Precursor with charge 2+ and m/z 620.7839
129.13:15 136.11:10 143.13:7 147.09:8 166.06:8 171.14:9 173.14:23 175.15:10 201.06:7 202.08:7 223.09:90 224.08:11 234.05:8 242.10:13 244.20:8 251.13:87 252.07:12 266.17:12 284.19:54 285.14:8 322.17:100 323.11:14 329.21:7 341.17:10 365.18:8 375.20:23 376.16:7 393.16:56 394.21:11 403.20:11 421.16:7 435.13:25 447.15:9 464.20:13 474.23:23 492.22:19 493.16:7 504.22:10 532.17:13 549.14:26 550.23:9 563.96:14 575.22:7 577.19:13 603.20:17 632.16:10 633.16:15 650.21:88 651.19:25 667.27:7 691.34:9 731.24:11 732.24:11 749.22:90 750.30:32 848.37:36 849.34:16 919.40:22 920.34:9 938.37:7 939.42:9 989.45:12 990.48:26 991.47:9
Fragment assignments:
  322.17 b3
  749.22 y6
  223.09 a2
  650.21 y5
  251.13 b2
  393.16 b4
  284.19 y2
  848.37 y7
  750.30 y6+i
  549.14 y4
  990.48 y9
  435.13 y3
  651.19 y5+i
  474.23 b5-H2O
  375.20 b4-H2O or y6^2
  919.40 y8
  492.22 b5
  849.34 y7+i
  129.13 y1-H2O
  532.17 y4-NH3
  464.20 a5
  266.17 y2-H2O
  732.24 y6-NH3
  394.21 b4+i
  136.11 Y immonium
  550.23 y4+i
  920.34 y8+i
  939.42 b9-H2O
  991.47 y9+i
  147.09 y1
  234.05 b2-NH3
  365.18 a4
  493.16 b5+i
Sequences that fit:
1. SYAAVVTNC[Trioxidation]HK, strong, 90%
PTMs: trioxidation on C9 | Calculated monoisotopic mass: 1239.5554 Da | Share of listed intensity explained: 76% | Order not fixed by the main ion series: S1-Y2

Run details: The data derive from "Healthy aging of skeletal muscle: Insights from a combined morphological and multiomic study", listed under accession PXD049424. The biological material was derived from Homo sapiens. Sample details: material: skeletal muscle biopsy; clinical group: healthy (no neuromuscular disorder); extract: whole tissue protein lysate, tryptic digest. The digestion used trypsin. MS2 spectra: HCD, acquired on Orbitrap Fusion Lumos. Fragment masses are of low resolution, good to about 0.5 m/z.